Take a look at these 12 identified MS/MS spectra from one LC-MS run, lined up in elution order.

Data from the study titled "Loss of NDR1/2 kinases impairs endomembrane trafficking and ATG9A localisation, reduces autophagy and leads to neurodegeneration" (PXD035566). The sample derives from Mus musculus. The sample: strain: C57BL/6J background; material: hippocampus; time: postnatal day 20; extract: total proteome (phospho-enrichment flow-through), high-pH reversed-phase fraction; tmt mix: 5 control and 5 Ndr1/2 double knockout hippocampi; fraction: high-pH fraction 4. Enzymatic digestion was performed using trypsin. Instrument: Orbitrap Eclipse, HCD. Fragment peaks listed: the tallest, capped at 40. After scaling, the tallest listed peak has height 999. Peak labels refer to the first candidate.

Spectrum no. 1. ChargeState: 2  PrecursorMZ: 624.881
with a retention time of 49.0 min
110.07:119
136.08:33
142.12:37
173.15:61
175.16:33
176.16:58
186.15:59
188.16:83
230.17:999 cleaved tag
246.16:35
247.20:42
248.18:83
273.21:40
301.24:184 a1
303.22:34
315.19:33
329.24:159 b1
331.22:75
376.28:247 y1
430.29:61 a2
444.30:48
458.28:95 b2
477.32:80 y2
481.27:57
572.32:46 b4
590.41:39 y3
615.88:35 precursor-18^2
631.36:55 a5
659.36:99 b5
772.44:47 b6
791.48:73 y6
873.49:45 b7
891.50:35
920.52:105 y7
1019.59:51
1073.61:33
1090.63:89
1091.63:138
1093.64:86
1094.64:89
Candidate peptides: {"(tmt)-VEGGSLTK(tmt)": "99%"}
Calculated mass: 1247.7491 Da; Stretches of unproven order: none

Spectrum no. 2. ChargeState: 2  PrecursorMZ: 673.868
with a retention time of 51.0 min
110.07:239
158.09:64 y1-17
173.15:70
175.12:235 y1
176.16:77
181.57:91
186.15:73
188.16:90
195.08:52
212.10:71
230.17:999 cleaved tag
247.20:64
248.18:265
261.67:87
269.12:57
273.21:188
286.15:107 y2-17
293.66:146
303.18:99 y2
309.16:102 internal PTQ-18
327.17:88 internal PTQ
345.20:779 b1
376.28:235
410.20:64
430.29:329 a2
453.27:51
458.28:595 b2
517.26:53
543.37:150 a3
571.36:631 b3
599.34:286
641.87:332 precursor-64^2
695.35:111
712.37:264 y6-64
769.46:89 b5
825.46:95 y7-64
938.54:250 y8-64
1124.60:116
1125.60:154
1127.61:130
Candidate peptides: {"(tmt)-DIIPTQM(ox)QR": "99%"}
Calculated mass: 1345.7227 Da; Stretches of unproven order: P4-T5, Q6-M7

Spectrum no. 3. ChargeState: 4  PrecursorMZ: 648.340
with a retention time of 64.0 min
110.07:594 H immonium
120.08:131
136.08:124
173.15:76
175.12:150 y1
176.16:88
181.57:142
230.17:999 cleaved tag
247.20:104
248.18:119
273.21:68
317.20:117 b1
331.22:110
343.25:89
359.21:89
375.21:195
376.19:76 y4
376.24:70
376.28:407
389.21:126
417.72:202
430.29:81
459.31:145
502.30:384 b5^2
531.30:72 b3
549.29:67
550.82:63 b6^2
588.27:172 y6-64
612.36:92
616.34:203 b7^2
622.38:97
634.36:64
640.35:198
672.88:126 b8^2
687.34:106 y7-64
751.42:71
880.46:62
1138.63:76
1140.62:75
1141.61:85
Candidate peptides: {"(tmt)-SVDK(tmt)DPMLLSGTHVM(ox)EGSGR": "90%"}
Calculated mass: 2589.3297 Da; Stretches of unproven order: V2-D3, K4-D5, L9-E16, G17-G19

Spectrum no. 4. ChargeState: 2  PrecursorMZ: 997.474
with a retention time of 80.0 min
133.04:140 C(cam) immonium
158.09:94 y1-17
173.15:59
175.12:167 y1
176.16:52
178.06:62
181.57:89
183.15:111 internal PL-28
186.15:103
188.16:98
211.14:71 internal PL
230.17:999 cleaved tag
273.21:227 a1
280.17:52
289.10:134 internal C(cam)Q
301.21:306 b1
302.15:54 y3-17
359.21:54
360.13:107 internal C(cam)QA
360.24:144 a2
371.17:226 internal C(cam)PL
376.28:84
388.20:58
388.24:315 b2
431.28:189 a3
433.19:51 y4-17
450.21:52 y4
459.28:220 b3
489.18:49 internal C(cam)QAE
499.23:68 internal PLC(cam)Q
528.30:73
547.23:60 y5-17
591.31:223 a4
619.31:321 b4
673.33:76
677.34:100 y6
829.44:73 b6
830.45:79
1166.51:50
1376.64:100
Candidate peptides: {"(tmt)-ASAC(cam)PLC(cam)QAELNMGSR": "99%"}
Calculated mass: 1992.9382 Da; Stretches of unproven order: P5-L6, C7-E10, L11-N12, M13-S15

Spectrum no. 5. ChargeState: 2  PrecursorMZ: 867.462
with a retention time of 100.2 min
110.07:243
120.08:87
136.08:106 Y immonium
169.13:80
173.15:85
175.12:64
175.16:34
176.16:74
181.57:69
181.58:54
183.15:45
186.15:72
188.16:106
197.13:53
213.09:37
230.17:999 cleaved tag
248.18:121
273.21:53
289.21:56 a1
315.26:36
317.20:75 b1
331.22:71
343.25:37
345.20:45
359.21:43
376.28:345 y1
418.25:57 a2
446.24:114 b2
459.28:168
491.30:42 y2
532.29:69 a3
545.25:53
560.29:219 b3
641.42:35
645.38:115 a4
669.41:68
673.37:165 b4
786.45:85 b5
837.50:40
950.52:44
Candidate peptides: {"(tmt)-SENLIYMYDK(tmt)": "99%"}
Calculated mass: 1732.9112 Da; Stretches of unproven order: Y6-Y8

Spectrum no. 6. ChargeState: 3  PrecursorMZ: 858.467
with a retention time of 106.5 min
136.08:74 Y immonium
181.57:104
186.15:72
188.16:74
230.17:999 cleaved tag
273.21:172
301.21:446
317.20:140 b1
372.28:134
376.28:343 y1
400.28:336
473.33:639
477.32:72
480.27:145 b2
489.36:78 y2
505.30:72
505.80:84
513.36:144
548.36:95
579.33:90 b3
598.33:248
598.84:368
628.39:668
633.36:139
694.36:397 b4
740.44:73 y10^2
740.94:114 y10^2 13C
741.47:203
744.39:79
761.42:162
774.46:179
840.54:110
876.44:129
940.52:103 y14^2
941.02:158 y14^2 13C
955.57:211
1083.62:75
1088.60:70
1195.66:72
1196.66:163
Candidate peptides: {"(tmt)-SYVDPSTDERLSYTQLLK(tmt)": "90%"}
Calculated mass: 2572.3790 Da; Stretches of unproven order: P5-D8, E9-L16
Another precursor seems to contribute: (tmt)-AVLDLVDQC(cam)PK(tmt) (2+, m/z 858.49): b2 400.28, y2 473.33, b3 513.36, b4 628.39, y3 633.36, b5 741.47, y4 761.42, b6 840.54, y5 876.44, b7 955.57, b8 1083.62, y7 1088.60

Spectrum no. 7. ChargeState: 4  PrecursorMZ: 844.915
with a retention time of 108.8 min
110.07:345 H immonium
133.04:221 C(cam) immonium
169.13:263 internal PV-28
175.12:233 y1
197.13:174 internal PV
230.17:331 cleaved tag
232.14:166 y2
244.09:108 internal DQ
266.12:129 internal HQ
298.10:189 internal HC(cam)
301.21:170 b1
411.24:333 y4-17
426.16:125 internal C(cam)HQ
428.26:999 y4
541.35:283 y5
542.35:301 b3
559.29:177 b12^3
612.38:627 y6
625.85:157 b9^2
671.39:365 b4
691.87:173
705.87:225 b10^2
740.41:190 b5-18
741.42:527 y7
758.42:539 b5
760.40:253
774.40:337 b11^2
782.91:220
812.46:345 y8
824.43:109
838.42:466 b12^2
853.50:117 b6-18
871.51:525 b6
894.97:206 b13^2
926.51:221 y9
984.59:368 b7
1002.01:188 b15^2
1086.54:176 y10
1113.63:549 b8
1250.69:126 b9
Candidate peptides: {"(tmt)-AQLESLIEHC(cam)HQLVDQC(cam)C(cam)NAEALPVGR": "99%"}
Calculated mass: 3375.6325 Da; Stretches of unproven order: Q2-L3, V14-D15, Q16-C17, P24-V25

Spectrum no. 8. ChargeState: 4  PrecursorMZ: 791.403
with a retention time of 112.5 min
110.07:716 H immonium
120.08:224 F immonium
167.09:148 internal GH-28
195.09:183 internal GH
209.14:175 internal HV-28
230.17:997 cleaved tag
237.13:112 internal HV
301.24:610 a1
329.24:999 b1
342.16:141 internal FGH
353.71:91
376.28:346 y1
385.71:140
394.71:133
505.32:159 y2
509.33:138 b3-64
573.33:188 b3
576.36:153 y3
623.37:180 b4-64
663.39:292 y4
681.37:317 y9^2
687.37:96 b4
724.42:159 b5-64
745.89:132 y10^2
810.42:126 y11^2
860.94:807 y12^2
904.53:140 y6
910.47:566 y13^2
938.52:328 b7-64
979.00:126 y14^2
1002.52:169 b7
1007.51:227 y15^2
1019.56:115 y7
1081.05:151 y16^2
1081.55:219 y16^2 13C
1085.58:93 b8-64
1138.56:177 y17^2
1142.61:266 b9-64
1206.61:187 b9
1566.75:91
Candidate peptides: {"(tmt)-VPM(ox)NTVDFGHVTEEWRDLQSAEK(tmt)": "99%"}
Calculated mass: 3161.5857 Da; Stretches of unproven order: P2-M3, T5-V6, W15-R16, L18-Q19

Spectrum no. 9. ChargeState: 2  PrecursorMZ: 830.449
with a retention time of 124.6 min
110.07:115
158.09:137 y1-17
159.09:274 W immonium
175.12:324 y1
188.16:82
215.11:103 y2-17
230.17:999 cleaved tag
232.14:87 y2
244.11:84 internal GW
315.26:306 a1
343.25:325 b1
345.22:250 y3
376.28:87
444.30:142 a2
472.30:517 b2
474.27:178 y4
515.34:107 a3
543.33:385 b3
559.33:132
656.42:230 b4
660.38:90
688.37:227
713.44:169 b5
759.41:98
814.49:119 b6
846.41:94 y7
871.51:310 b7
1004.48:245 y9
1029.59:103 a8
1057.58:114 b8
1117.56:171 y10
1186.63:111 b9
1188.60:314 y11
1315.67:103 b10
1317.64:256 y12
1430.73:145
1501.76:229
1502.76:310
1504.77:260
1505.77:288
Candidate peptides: {"(tmt)-LEALGTGWEELGR": "99%"}
Calculated mass: 1658.8831 Da; Stretches of unproven order: none

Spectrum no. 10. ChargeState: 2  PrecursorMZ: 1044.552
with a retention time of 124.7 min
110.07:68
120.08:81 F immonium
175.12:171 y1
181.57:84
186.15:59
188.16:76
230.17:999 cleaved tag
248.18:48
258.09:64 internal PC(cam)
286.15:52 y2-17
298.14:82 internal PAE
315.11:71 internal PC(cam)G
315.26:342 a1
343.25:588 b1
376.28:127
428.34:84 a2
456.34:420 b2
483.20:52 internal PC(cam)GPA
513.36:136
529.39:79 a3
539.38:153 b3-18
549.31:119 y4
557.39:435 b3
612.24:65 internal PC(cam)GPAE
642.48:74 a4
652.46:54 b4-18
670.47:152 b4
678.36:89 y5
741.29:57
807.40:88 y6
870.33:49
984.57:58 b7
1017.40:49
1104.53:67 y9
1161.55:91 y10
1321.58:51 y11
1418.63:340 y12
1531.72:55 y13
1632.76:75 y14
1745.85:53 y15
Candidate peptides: {"(tmt)-LLTLPC(cam)GPAEEEFVQR": "99%"}
Calculated mass: 2087.0924 Da; Stretches of unproven order: P8-E10, F13-Q15

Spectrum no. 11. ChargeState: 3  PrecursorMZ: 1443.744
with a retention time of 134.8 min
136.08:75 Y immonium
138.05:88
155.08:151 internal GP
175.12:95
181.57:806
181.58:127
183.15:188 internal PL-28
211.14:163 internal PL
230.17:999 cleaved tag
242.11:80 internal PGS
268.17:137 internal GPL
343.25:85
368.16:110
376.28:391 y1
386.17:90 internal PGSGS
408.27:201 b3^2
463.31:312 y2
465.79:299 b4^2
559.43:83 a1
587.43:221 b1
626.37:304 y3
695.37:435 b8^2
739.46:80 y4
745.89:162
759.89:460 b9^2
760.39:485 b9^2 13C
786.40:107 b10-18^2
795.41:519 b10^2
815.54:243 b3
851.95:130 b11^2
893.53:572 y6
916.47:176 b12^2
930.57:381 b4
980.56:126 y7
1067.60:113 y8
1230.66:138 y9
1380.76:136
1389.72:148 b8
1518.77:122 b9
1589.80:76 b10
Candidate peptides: {"(tmt)-K(tmt)LDDQSEDEALELEGPLIM(ox)PGSGSIYSSPGLYSK(tmt)": "90%"}
Calculated mass: 4328.2230 Da; Stretches of unproven order: L2-D3, Q5-D8, L13-I25, P29-G30

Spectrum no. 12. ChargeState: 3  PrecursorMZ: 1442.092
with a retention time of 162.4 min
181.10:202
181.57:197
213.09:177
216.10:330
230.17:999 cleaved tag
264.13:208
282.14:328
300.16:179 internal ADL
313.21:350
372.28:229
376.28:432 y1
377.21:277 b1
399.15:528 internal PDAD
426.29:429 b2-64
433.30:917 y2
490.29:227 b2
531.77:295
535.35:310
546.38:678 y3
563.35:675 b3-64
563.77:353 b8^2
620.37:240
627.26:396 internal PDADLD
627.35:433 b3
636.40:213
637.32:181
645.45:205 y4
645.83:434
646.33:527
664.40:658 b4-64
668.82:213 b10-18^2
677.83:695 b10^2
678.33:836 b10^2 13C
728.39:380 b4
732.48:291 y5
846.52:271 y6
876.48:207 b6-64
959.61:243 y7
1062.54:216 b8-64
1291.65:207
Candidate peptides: {"(tmt)-M(ox)IHTPDADLDVTNILQADEPTTLATNTLDLNSVLGK(tmt)": "90%"}
Calculated mass: 4323.2561 Da; Stretches of unproven order: P5-D8, L9-D10, V11-D29